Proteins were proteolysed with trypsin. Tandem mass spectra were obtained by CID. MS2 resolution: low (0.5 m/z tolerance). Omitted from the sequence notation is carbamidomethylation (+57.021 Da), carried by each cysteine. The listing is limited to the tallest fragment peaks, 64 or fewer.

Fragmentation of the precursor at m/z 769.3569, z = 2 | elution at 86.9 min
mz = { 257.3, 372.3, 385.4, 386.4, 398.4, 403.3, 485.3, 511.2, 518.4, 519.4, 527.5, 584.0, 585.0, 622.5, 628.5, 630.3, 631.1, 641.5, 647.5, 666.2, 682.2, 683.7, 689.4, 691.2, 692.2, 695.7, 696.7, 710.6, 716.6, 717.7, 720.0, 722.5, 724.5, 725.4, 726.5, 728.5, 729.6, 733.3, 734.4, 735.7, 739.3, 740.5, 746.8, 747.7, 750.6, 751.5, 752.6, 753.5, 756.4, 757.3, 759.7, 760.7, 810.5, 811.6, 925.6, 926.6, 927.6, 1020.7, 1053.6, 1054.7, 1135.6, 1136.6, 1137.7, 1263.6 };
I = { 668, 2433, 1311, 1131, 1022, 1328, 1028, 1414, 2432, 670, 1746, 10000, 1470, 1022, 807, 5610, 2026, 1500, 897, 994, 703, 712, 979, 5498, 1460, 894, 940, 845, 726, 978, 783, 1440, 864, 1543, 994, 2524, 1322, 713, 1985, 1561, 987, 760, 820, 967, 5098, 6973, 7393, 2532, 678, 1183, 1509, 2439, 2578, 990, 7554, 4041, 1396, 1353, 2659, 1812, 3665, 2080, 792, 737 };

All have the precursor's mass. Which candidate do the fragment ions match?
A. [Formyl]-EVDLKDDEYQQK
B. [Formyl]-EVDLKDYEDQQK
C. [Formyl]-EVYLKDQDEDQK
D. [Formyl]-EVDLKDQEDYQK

Answer: B, [Formyl]-EVDLKDYEDQQK.

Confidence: good, 90%
Explained peaks: 403.3 -> y(3), 518.4 -> y(4), 647.5 -> y(5), 810.5 -> y(6), 925.6 -> y(7), 1053.6 -> y(8), 527.5 -> y(8)^2, 584.0 -> y(9)^2, 641.5 -> y(10)^2, 691.2 -> y(11)^2, 372.3 -> b(3), 485.3 -> b(4), 728.5 -> b(6), 1020.7 -> b(8), 1135.6 -> b(9), 1263.6 -> b(10), 385.4 -> y(3)-H2O, 760.7 -> p-H2O^2, 519.4 -> y(4)+i, 729.6 -> b(6)+i, 811.6 -> y(6)+i, 926.6 -> y(7)+i, 1054.7 -> y(8)+i, 1136.6 -> b(9)+i